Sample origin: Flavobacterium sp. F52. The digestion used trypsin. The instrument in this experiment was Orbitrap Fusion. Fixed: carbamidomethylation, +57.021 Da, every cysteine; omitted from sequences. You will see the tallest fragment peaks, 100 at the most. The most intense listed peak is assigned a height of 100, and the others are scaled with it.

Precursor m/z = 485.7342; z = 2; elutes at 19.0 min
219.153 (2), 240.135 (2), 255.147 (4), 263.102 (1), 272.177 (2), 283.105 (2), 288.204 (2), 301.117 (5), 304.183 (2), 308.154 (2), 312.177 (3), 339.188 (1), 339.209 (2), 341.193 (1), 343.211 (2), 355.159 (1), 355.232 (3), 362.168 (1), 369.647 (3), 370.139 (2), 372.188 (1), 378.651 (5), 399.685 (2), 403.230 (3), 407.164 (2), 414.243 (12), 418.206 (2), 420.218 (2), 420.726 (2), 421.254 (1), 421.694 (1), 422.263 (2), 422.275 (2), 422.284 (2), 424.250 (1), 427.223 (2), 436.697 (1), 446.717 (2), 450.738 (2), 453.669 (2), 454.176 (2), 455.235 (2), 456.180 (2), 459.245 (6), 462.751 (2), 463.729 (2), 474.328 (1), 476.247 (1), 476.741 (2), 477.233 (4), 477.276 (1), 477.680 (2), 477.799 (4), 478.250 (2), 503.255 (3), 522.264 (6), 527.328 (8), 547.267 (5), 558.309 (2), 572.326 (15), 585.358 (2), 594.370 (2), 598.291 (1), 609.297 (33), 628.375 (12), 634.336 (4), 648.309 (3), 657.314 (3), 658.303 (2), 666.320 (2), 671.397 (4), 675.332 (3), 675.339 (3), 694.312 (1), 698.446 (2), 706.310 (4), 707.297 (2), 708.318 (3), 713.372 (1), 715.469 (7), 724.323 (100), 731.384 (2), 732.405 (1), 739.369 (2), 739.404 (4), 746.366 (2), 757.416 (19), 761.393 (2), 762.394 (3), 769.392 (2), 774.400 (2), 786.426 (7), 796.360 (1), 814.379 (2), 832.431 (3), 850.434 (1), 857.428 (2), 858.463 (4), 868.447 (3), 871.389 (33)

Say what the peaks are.
522.26 [y4]; 609.30 [y5]; 724.32 [y6]; 871.39 [y7]; 362.17 [b3]; 255.15 [y2-NH3]; 418.21 [y3-NH3]; 706.31 [y6-H2O]; 707.30 [y6-NH3]; 263.10 [internal-FD]

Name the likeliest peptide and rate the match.
#1 VFDSSYPR (high, 99%)
Looks chimeric with: LTETIAAPR (2+), giving 414.24 [y4]; 527.33 [y5]; 558.31 [b5]; 628.38 [y6]; 757.42 [y7]; 858.46 [y8]